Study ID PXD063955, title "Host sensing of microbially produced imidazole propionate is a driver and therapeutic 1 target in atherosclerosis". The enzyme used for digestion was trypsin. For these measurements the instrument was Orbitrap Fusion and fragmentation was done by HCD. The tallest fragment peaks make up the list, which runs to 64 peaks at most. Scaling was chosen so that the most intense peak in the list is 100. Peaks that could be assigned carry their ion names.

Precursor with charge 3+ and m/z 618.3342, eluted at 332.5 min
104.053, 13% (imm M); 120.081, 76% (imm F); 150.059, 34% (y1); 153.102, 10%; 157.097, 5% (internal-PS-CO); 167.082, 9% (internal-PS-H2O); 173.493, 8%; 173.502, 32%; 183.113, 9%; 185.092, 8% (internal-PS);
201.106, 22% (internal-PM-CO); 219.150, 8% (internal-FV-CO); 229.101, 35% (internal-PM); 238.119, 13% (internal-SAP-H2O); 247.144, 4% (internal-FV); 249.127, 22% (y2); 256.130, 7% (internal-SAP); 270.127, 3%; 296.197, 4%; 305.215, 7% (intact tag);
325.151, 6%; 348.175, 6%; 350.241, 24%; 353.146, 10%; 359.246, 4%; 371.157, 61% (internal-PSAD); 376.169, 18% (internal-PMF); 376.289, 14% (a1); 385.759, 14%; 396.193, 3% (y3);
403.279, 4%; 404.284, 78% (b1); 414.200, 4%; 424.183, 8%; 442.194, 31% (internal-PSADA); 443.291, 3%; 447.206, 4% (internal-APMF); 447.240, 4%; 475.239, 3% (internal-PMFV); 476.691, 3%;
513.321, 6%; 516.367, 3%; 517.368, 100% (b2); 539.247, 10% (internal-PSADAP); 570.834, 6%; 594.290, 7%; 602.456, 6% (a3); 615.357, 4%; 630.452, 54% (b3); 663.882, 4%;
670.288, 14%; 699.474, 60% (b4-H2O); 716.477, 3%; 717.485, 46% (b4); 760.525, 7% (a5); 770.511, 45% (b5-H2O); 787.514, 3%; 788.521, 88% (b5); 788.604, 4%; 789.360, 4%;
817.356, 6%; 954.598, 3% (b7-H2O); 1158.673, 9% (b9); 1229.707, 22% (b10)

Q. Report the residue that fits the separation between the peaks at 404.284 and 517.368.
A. Observed difference: 113.084. Matching residue: leucine or isoleucine (L/I). Residue mass: 113.084.

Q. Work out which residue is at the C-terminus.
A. Methionine, written M.

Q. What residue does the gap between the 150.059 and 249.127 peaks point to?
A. The match is valine (V): gap 99.068, residue mass 99.068.

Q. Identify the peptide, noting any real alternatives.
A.
- [TMTpro]-VIISAPSADAPMFVM, 0.99

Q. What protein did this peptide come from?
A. Glyceraldehyde-3-phosphate dehydrogenase (Gapdh, P16858), residues 117 to 131; number of other genes with the same peptide: 4.

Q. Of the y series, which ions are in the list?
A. y1, y2 and y3.

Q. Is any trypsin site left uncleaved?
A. Zero missed sites.